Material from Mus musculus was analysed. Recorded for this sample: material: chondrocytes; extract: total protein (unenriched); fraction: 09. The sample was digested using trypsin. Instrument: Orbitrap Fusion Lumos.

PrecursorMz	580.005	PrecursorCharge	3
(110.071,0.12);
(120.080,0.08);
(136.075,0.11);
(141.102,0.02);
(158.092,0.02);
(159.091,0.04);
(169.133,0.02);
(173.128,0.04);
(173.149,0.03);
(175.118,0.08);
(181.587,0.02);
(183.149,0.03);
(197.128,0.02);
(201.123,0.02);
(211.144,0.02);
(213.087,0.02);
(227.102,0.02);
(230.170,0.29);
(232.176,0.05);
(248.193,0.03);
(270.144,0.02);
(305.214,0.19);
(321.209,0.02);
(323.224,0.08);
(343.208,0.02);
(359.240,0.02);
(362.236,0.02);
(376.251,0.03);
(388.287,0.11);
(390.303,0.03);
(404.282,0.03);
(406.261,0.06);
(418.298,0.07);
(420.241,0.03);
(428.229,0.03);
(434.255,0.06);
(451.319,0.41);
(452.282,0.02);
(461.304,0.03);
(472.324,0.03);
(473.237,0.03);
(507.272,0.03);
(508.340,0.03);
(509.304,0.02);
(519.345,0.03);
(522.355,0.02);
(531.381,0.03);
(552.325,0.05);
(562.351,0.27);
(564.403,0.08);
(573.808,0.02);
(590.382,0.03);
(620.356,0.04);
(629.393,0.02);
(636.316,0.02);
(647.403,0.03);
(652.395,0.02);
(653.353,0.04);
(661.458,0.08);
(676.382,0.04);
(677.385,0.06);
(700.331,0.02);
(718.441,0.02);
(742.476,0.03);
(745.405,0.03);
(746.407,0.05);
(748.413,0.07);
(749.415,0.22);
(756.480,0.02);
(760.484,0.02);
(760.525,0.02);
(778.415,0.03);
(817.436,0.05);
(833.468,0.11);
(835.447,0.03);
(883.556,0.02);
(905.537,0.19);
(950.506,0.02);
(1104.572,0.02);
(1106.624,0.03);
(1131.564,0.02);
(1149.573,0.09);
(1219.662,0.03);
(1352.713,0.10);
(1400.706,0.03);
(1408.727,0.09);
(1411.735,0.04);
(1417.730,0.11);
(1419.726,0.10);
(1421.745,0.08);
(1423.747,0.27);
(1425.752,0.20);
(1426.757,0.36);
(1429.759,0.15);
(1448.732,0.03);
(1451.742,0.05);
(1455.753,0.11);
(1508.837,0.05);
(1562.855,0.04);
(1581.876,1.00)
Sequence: no reliable match
Neutral mass: 1736.993 Da